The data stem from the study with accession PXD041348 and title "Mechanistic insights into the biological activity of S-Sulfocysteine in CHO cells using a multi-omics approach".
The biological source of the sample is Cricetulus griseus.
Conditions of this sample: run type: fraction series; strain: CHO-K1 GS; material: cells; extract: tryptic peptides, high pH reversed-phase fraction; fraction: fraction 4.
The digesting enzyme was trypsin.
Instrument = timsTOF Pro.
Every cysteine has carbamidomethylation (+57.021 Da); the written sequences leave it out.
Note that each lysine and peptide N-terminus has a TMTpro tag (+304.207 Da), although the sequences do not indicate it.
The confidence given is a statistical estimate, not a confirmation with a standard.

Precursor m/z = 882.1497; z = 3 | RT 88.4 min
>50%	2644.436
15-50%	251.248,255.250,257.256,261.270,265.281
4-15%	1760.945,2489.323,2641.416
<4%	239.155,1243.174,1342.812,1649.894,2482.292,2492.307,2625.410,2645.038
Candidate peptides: {"AAGFSSSTTSTSWEGKK": "tentative"}
Fragment ions: 1342.81 [y6]; 2644.44 [p]